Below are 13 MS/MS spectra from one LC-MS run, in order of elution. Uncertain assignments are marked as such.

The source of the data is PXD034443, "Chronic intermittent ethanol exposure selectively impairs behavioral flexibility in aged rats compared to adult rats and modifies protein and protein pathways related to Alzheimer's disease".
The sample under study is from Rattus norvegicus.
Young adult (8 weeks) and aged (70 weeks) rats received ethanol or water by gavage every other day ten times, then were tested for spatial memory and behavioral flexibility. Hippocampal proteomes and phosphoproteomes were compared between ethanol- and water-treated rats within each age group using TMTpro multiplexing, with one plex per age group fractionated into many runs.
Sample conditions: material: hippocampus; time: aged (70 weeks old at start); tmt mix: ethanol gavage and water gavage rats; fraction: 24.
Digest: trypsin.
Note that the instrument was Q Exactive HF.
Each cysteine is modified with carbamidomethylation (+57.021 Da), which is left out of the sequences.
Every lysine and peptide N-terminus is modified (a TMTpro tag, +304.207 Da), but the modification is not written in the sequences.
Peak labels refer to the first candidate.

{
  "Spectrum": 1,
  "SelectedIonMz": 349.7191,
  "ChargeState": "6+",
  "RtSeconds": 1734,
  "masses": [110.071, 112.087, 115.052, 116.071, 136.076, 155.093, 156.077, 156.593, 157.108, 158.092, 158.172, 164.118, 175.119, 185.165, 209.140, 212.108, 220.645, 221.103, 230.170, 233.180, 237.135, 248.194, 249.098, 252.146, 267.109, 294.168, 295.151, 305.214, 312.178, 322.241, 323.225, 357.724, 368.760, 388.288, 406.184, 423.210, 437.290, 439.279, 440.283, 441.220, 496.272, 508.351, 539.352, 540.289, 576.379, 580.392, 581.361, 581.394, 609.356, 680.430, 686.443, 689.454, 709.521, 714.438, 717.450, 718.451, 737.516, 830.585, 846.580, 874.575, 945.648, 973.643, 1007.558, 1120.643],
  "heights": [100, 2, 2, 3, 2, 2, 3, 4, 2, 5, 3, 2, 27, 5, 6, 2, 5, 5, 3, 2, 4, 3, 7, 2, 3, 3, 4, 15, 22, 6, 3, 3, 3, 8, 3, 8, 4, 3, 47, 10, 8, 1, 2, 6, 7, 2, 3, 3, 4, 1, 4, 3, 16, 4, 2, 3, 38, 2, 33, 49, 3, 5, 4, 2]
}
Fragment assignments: no assignments
Ranked matches: not identified

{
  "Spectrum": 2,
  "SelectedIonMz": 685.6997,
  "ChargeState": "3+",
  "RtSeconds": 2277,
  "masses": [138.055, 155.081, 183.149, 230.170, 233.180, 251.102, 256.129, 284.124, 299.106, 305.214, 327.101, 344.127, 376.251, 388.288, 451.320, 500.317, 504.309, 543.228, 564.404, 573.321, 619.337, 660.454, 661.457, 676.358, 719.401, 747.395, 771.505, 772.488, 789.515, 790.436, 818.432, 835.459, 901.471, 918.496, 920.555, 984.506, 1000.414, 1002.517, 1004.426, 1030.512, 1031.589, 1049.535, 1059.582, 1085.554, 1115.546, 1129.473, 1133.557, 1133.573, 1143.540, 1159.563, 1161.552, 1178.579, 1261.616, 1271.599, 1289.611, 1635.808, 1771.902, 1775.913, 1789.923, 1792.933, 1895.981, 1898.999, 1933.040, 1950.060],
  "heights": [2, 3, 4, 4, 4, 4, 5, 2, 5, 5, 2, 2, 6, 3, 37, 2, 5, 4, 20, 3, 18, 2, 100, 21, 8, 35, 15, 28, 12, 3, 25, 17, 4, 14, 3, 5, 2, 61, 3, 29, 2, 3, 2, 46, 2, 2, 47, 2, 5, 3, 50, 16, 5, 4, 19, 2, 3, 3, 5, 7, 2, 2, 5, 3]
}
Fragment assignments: no assignments
Ranked matches: not identified

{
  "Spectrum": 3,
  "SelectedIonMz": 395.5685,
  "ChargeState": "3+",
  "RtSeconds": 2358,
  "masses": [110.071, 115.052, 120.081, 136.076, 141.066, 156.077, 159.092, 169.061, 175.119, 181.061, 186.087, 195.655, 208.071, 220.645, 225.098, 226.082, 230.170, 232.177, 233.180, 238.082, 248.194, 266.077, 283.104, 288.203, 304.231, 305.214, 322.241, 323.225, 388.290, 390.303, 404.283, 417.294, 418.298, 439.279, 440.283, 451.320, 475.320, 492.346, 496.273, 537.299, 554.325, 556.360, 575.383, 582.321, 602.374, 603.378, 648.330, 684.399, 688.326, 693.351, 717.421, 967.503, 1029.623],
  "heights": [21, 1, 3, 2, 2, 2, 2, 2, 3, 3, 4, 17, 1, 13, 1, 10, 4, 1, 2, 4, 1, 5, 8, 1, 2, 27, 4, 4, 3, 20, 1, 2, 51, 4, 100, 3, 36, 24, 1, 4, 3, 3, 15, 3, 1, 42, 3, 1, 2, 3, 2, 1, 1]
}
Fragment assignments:
175.119	y1
582.321	y4
418.298	b1
475.320	b2
603.378	b3
717.421	b4
693.351	y5-NH3
390.303	a1
575.383	a3
186.087	internal GQ
110.071	imm(H)
305.214	intact tag
Ranked matches:
  LGQNHRR (confidence 0.55)

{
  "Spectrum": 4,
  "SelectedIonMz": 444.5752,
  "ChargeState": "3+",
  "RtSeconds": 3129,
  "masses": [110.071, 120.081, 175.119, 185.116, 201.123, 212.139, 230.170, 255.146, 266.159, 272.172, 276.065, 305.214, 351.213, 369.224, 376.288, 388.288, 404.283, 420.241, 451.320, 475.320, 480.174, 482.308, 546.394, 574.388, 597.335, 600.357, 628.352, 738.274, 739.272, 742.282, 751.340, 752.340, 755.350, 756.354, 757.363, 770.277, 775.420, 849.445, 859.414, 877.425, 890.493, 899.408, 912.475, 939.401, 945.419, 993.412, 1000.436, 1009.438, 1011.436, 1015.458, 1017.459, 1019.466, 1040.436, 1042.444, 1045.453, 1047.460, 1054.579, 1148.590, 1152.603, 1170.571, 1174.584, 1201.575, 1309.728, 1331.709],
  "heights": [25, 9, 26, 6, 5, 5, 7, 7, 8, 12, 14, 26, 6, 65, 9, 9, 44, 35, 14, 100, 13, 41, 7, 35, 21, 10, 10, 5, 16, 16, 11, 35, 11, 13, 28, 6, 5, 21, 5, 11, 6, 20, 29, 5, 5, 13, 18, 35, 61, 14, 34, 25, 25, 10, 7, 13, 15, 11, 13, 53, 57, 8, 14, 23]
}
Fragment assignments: no assignments
Ranked matches: none found

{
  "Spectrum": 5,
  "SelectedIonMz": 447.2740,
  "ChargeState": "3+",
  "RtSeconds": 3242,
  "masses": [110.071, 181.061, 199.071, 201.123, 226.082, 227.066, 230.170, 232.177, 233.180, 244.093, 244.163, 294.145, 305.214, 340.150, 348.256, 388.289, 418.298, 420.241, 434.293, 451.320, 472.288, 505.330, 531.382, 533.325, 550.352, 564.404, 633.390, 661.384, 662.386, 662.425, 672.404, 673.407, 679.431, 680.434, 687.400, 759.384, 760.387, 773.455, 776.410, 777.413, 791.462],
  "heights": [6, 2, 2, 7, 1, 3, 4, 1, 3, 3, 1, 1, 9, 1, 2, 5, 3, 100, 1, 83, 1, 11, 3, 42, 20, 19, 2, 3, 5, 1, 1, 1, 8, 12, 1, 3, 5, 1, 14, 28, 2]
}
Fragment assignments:
451.320	y1
564.404	y2
679.431	y3
420.241	b1
661.384	b4
776.410	b5
434.293	y1-NH3
633.390	a4
305.214	intact tag
Ranked matches:
  DVAADLK (confidence 0.65)

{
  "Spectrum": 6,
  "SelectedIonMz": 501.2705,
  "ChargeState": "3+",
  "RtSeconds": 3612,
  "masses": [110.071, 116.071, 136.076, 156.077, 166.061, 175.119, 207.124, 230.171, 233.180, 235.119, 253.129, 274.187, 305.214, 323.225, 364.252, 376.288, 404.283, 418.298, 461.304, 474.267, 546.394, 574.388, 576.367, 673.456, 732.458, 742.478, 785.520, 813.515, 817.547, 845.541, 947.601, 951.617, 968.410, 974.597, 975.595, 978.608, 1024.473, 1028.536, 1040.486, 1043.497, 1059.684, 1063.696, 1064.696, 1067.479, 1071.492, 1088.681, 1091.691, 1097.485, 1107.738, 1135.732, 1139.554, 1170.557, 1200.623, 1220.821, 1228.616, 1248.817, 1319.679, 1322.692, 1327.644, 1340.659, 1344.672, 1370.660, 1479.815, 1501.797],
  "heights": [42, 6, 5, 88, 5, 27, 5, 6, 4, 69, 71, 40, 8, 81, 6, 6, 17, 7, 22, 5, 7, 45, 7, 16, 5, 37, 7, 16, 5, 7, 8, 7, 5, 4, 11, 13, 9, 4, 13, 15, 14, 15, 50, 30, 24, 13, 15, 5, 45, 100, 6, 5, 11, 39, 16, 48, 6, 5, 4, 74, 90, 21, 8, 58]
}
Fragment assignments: no assignments
Ranked matches: not identified

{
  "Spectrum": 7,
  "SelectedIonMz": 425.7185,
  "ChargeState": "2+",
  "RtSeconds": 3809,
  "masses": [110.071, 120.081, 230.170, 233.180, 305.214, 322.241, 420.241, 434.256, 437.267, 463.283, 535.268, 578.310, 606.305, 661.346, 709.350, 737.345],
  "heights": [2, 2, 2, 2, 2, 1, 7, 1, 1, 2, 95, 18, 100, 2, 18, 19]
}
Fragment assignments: no assignments
Ranked matches: no peptide assigned

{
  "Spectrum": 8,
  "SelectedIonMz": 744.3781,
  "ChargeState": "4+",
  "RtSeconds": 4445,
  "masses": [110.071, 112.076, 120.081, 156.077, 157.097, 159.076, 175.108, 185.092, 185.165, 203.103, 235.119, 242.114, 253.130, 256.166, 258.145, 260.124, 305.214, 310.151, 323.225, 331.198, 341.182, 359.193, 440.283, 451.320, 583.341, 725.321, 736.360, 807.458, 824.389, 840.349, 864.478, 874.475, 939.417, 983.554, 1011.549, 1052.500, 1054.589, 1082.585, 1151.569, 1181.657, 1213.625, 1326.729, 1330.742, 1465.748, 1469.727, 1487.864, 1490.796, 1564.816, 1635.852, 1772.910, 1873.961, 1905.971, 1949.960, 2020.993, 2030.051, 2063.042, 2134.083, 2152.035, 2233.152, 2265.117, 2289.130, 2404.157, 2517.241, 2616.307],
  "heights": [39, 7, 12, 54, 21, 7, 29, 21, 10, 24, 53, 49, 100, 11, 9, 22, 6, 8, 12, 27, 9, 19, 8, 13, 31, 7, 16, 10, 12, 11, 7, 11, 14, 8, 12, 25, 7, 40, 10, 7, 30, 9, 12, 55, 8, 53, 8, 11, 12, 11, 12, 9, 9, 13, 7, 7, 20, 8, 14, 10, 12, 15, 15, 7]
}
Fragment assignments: no assignments
Ranked matches: unknown

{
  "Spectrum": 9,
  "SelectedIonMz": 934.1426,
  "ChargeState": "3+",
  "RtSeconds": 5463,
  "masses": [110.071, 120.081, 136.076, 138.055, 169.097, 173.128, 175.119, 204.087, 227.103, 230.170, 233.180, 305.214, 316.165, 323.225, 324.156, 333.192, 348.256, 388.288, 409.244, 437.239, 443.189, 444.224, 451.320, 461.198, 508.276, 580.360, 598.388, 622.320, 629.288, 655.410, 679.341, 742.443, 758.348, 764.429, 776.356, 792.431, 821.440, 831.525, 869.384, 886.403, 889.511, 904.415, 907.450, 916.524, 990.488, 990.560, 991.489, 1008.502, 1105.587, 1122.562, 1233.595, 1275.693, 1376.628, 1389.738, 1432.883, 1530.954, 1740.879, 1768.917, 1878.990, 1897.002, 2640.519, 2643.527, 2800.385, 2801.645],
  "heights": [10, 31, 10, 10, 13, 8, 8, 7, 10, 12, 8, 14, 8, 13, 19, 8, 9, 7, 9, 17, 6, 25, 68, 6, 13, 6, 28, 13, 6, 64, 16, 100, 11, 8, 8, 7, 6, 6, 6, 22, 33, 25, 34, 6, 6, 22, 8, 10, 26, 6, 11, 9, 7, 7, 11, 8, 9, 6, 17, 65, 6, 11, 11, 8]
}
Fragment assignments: no assignments
Ranked matches: none found

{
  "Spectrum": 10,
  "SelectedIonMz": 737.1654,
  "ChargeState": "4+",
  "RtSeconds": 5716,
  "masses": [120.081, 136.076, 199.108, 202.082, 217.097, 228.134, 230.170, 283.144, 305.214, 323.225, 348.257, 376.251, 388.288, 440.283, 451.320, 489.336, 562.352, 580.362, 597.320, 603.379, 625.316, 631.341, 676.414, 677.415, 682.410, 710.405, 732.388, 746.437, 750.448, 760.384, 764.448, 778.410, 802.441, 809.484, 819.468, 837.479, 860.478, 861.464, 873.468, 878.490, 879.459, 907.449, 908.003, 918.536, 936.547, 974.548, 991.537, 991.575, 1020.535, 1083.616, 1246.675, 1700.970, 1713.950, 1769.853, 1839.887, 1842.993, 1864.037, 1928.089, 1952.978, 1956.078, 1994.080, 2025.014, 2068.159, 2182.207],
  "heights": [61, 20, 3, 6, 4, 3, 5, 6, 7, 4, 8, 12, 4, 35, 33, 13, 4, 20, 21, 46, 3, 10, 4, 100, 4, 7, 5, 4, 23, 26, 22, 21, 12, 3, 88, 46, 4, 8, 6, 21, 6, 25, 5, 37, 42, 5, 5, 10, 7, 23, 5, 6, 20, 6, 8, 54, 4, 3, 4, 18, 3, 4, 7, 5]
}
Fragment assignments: no assignments
Ranked matches: unassigned

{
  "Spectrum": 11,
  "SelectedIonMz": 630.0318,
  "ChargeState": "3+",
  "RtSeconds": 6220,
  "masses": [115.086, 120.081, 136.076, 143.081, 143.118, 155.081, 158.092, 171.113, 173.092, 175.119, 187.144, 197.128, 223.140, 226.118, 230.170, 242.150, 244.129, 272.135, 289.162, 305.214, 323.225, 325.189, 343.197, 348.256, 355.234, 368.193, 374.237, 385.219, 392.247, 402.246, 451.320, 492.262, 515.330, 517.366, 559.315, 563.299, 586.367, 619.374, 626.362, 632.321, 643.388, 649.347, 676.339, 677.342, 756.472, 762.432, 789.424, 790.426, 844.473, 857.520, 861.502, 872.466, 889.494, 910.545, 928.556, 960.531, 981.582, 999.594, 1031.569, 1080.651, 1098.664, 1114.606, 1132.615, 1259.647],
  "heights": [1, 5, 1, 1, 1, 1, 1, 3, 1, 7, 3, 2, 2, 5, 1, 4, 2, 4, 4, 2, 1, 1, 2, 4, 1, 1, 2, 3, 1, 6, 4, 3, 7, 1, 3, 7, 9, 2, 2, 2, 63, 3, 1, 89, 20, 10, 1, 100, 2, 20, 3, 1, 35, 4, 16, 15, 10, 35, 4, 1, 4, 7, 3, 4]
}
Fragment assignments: no assignments
Ranked matches: not identified

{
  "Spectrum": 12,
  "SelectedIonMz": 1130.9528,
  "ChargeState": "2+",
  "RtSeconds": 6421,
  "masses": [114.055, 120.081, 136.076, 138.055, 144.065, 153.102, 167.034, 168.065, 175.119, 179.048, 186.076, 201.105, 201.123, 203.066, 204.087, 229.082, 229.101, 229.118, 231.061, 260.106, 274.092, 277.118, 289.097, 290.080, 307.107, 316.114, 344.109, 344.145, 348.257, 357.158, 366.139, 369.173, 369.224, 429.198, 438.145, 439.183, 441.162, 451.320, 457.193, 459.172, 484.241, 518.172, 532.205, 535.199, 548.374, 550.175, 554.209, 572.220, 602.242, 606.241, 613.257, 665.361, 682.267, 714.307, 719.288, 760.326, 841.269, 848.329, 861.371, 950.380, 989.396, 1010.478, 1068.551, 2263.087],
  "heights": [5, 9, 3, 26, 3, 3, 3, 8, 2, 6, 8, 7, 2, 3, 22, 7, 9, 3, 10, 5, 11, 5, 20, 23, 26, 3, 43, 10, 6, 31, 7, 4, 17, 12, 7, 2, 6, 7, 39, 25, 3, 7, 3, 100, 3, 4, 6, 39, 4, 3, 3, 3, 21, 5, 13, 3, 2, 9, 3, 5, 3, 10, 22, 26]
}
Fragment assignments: no assignments
Ranked matches: no peptide assigned

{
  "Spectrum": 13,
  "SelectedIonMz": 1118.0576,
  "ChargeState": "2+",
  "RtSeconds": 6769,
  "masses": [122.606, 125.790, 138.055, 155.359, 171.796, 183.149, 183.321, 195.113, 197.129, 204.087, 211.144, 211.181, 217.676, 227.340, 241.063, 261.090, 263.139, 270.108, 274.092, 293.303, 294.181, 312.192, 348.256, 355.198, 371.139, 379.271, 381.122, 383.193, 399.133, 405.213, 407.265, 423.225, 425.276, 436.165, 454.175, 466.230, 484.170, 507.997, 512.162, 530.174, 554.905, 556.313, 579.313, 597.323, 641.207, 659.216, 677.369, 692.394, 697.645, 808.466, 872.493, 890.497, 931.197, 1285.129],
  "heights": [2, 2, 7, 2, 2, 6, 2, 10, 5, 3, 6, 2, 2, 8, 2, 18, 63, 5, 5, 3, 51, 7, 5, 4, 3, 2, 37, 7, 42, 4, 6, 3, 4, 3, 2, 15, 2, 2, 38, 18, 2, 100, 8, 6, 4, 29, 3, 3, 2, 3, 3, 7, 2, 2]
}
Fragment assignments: no assignments
Ranked matches: not identified